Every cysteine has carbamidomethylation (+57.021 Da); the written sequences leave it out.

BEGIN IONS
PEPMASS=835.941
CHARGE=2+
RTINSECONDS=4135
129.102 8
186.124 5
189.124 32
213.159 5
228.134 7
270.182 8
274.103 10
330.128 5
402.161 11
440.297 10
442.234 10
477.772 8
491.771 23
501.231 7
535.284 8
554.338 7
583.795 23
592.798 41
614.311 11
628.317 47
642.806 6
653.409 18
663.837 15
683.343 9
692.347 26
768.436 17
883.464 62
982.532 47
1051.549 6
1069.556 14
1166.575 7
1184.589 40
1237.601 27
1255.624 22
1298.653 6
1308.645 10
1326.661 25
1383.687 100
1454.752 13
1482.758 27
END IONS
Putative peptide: RLGINVDDVSDAAGVLG (0.99)
Formula: C70H119N21O26
Explained intensity: 89%
Backbone bonds with an ion: 12 of 16
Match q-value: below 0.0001
Protein match: Haloacid dehalogenase (SMACR_03106, A0A8S8ZY02)
Position in protein: 281-297
Precursor neutral mass: 1669.867 Da
Residues the ladder does not order: R1-I4, L16-G17
Peak identities: y2 189.124 | int. VL 213.159 | int. IN 228.134 | y3-H2O 270.182 | int. SDA 274.103 | int. VDD 330.128 | b4 440.297 | b8 2+ 442.234 | b9 2+ 491.771 | b10 2+ 535.284 | b5 554.338 | b11-H2O 2+ 583.795 | b11 2+ 592.798 | b12 2+ 628.317 | b6 653.409 | b13 2+ 663.837 | b14-H2O 2+ 683.343 | b14 2+ 692.347 | b7 768.436 | b8 883.464 | b9 982.532 | b10-H2O 1051.549 | b10 1069.556 | b11-H2O 1166.575 | b11 1184.589 | b12 1255.624 | b13-H2O 1308.645 | b13 1326.661 | b14 1383.687 | a15 1454.752 | b15 1482.758

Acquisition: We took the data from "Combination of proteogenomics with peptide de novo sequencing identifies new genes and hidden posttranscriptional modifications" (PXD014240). Taxon: Sordaria macrospora. Sample details: strain: R19027 (wild type); genotype: wild type; genome: PRJNA391581; material: mycelium; time: 7 days; medium: BMM liquid medium; method: trypsin digestion, pH 8. The enzyme used for digestion was trypsin.